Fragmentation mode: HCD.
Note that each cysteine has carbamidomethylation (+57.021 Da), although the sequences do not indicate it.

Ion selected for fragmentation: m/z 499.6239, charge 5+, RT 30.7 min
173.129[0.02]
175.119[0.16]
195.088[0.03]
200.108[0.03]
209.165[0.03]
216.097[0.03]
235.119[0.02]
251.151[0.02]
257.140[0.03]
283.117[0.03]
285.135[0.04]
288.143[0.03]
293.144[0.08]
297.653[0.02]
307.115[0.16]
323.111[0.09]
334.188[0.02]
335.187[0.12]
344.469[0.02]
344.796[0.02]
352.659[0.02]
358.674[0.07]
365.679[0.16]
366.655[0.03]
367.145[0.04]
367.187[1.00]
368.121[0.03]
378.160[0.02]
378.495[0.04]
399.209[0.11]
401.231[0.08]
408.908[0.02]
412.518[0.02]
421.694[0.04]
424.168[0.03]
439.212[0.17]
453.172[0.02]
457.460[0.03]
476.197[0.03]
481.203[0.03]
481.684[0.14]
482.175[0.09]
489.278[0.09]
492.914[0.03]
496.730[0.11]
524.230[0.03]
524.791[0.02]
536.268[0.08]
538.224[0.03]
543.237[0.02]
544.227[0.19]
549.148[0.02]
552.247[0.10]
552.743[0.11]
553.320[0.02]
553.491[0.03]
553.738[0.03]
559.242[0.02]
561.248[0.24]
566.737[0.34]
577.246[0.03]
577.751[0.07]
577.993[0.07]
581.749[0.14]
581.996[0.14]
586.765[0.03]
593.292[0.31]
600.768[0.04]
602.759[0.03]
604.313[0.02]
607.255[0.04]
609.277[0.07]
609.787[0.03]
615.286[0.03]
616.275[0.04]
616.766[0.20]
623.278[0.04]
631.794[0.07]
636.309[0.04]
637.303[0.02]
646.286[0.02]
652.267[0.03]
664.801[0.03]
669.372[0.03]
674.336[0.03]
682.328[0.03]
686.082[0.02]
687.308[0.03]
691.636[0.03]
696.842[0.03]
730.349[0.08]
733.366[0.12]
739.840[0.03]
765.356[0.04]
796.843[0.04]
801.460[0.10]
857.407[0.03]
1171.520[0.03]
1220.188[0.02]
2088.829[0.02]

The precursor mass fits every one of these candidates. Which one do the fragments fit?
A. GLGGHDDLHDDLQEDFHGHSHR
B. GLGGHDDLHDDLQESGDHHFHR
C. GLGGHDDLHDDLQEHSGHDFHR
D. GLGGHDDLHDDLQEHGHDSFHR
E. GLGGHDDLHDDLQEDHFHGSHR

Answer A: GLGGHDDLHDDLQEDFHGHSHR. b and y ions matched to peaks: 20 for A, 14 for B, 12 for C, 12 for D and 17 for E.

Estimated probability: 99%
Marked peaks:
- 175.12: y1
- 200.11: y3²⁺
- 288.14: y5-H2O²⁺
- 293.14: y7³⁺
- 365.68: y6²⁺
- 368.12: int HDD
- 378.16: b11³⁺
- 399.21: y3
- 439.21: y7²⁺
- 481.20: int HDDL
- 496.73: y8²⁺
- 536.27: y4
- 552.25: y9-H2O²⁺
- 552.74: y9-H2O²⁺+i
- 561.25: y9²⁺
- 566.74: b11²⁺
- 577.25: y14³⁺
- 593.29: y5
- 616.28: y10-H2O²⁺
- 616.77: y10-NH3²⁺
- 623.28: b12²⁺
- 652.27: b7
- 687.31: b13²⁺
- 691.64: y17³⁺
- 730.35: y6
- 765.36: b8
- 796.84: y13²⁺